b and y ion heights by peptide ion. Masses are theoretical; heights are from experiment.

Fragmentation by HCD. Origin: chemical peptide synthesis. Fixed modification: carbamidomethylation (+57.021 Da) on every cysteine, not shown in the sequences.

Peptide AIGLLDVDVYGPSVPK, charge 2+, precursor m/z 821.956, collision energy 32
147.113|5 (y1)
185.128|34 (b2)
242.150|100 (b3)
244.166|71 (y2)
343.234|5 (y3)
355.234|49 (b4)
430.266|1 (y4)
468.318|5 (b5)
527.319|22 (y5)
583.345|5 (b6)
584.340|39 (y6)
747.404|27 (y7)
797.440|3 (b8)
846.472|15 (y8)
896.509|2 (b9)
961.499|35 (y9)
1059.572|1 (b10)
1060.567|20 (y10)
1175.594|44 (y11)
1288.678|33 (y12)
1401.762|2 (y13)
1458.784|12 (y14)

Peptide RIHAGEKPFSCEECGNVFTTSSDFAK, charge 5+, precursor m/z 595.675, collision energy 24
147.113|6 (y1)
204.129|4 (b3++)
218.150|3 (y2)
268.159|2 (b5++)
365.218|6 (y3)
378.182|5 (y7++)
396.727|9 (b7++)
407.251|7 (b3)
428.549|4 (b11+++)
428.706|6 (y8++)
471.563|18 (b12+++)
502.240|11 (y9++)
514.577|33 (b13+++)
518.788|3 (b9++)
567.277|21 (y5)
567.921|23 (b14+++)
586.928|9 (b15+++)
624.942|76 (b16+++)
642.319|12 (b11++)
654.309|46 (y6)
657.965|48 (b17+++)
664.353|5 (b6)
706.841|19 (b12++)
755.357|57 (y7)
771.362|41 (b13++)
851.377|12 (b14++)
856.405|100 (y8)
879.888|25 (b15++)
936.909|61 (b16++)
986.444|18 (b17++)
1003.473|43 (y9)

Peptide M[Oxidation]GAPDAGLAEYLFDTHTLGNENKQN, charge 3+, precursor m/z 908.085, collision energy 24
205.064|39 (b2)
261.119|1 (y2)
276.101|49 (b3)
389.214|1 (y3)
488.181|2 (b5)
503.257|2 (y4)
559.218|2 (b6)
628.305|1 (y11++)
685.818|1 (y12++)
729.324|1 (b8)
759.353|1 (y13++)
800.361|1 (b9)
803.364|3 (y7)
815.895|2 (y14++)
897.426|2 (y15++)
916.448|2 (y8)
929.403|1 (b10)
961.948|1 (y16++)
988.957|1 (b19++)
997.466|5 (y17++)
1017.496|1 (y9)
1045.978|1 (b20++)
1054.008|2 (y18++)
1082.519|7 (y19++)
1110.499|1 (b21++)
1118.037|7 (y20++)
1154.555|1 (y10)
1175.551|2 (y21++)
1224.077|100 (y22++)
1231.568|1 (b23++)
1255.603|2 (y11)
1259.596|3 (y23++)
1288.107|2 (y24++)
1370.630|2 (y12)
1517.698|1 (y13)

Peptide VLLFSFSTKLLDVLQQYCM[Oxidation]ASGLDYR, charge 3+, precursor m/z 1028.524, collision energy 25
175.119|22 (y1)
213.160|79 (b2)
326.244|57 (b3)
338.182|100 (y2)
453.209|58 (y3)
473.312|13 (b4)
544.729|20 (y9++)
623.315|77 (y5)
682.895|51 (b12++)
710.347|79 (y6)
754.319|22 (y12++)
781.384|62 (y7)
788.971|15 (b14++)
917.030|22 (b16++)
928.419|17 (y8)
1088.450|97 (y9)
1249.755|23 (b11)
1306.130|18 (y22++)
1364.782|46 (b12)
1379.572|62 (y11)
1463.851|61 (b13)

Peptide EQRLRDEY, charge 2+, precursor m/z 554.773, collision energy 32
182.081|20 (y1)
258.108|2 (b2)
311.124|1 (y2)
342.201|12 (b5++)
399.714|90 (b6++)
414.210|5 (b3)
426.151|1 (y3)
426.222|4 (y6++)
464.236|52 (b7++)
490.251|100 (y7++)
527.294|2 (b4)
582.252|7 (y4)
683.395|1 (b5)
695.336|10 (y5)
851.437|1 (y6)